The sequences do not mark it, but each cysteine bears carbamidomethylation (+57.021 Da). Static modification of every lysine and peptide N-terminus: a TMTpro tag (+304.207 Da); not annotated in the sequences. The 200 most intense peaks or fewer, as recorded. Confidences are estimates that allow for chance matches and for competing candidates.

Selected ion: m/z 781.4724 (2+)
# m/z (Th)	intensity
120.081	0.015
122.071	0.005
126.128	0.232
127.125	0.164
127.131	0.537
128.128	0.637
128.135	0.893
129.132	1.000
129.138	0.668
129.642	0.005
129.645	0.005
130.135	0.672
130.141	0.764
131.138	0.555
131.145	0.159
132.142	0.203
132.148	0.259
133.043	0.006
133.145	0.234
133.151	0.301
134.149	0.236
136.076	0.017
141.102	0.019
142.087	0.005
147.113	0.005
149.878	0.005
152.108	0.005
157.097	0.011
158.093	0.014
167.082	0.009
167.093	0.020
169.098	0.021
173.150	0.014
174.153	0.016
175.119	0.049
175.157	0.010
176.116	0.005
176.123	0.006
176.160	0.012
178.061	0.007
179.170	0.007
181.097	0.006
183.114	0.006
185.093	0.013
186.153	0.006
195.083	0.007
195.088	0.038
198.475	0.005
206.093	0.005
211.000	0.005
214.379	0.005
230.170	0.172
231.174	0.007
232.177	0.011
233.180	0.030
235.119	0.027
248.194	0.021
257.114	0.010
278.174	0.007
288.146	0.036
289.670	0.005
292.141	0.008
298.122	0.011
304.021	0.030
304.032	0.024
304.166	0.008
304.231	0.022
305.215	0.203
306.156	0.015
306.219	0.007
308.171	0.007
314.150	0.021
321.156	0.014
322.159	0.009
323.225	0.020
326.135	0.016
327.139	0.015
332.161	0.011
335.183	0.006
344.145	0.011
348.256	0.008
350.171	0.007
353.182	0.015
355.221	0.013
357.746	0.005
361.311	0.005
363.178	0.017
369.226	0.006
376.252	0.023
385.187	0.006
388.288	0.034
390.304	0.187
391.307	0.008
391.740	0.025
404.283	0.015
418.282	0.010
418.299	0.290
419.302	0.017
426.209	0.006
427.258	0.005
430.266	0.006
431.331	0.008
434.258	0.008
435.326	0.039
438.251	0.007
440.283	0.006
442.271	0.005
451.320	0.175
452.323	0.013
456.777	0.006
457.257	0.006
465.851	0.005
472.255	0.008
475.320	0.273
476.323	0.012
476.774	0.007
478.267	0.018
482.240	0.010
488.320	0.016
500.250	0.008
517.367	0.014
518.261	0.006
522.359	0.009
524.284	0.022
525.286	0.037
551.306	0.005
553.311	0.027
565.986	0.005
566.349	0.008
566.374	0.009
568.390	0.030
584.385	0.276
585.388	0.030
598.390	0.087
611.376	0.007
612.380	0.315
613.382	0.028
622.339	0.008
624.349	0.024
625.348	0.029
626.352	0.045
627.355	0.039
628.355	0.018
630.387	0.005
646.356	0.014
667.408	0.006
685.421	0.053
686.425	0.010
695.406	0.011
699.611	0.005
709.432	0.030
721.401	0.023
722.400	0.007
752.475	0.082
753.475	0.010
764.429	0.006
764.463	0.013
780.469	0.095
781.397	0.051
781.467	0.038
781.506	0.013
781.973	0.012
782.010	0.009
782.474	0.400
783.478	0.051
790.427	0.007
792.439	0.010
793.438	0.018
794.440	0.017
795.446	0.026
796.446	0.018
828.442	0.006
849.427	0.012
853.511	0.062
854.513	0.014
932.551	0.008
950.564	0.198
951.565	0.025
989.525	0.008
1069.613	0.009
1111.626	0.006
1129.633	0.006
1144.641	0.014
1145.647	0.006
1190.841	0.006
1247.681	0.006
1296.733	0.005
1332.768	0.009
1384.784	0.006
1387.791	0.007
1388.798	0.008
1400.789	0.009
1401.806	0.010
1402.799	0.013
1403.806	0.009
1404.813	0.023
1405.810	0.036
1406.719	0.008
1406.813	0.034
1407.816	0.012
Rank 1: IGHPAPSFK [99%]
Calculated mass: 1560.9273 Da; Mass error: +1.9 ppm; Bonds covered: 8 of 8; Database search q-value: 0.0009; Residues the ladder does not order: none
Annotation: reporter ion (129.132), reporter ion (128.135), reporter ion (130.141), reporter ion (130.135), reporter ion (129.138), reporter ion (128.128), reporter ion (131.138), reporter ion (127.131), b3 (612.380), reporter ion (133.151), b1 (418.299), a3 (584.385), b2 (475.320), reporter ion (132.148), reporter ion (134.149), reporter ion (133.145), reporter ion (126.128), reporter ion (132.142), cleaved tag (305.215), y6 (950.564), a1 (390.304), y1 (451.320), reporter ion (127.125), reporter ion (131.145), y2 (598.390), y5 (853.511), y3 (685.421), int(GH) (195.088), prec²⁺ (781.467), b4 (709.432), a3 isotope (585.388), b3 isotope (613.382), int(HP) (235.119), y4²⁺ (391.740), y6 isotope (951.565), int(PSF-H2O) (314.150), int(PA) (169.098), int(GH-CO) (167.093), int(PA-CO) (141.102), b1 isotope (419.302), int(GHPA) (363.178), int(HPA) (306.156), immonium F (120.081), int(PAPS) (353.182), y5 isotope (854.513), y8 (1144.641), int(PS) (185.093), y4-H2O (764.463), b4²⁺ (355.221), y1 isotope (452.323), b2 isotope (476.323), prec²⁺ isotope (781.973), int(PSF) (332.161), int(PS-CO) (157.097), y3 isotope (686.425), int(PS-H2O) (167.082), y7-H2O (1069.613), y6-H2O (932.551), a1 isotope (391.307), int(GHP) (292.141), int(PAPSF) (500.250), cleaved tag isotope (306.219), y3-H2O (667.408), y8 isotope (1145.647), b8 (1111.626), y5²⁺ (427.258)

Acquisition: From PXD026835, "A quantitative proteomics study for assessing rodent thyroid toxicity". Species: Rattus norvegicus. The sample: strain: Wistar (RjHan:WI), male; material: liver; fraction: 1. Digestion protease: trypsin. Acquisition: HCD on Q Exactive HF.